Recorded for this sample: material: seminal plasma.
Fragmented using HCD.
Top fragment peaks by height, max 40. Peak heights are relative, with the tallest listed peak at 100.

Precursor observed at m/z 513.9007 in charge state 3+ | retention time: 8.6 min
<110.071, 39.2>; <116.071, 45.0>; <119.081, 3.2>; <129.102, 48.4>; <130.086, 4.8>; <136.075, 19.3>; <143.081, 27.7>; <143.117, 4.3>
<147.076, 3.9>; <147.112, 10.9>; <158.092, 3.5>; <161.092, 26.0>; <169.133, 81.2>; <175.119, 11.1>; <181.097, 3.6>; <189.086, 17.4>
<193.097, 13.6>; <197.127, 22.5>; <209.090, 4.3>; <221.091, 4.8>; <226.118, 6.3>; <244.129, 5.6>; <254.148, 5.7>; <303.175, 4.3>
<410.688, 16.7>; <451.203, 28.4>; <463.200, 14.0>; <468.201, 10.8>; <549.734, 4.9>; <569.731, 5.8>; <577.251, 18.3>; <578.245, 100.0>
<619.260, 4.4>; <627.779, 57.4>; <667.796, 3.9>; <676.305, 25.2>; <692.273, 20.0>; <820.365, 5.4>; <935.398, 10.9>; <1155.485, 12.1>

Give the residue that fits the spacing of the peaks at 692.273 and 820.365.
The gap comes to 128.092. The residue that fits is lysine (K), residue mass 128.095.

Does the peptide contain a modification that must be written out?
Yes. The peptide carries the following: carbamidomethylation on C11.

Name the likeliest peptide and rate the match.
STPVGYDKDNC(cam)QR, 0.99

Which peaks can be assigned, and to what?
m/z 578.25: y9++
m/z 169.13: PV-CO internal
m/z 627.78: y10++
m/z 451.20: y11+++
m/z 161.09: a2
m/z 676.31: y11++
m/z 197.13: PV internal
m/z 692.27: y5
m/z 136.08: immonium Y
m/z 577.25: y4
m/z 189.09: b2
m/z 410.69: y6++
m/z 193.10: GY-CO internal
m/z 1155.49: y9
m/z 175.12: y1
m/z 935.40: y7
m/z 468.20: y7++
m/z 569.73: y9-NH3++
m/z 254.15: PVG internal
m/z 244.13: DK internal
m/z 820.37: y6
m/z 549.73: y8++
m/z 221.09: GY internal
m/z 619.26: b11++
m/z 303.18: y2
m/z 667.80: y11-NH3++
m/z 158.09: y1-NH3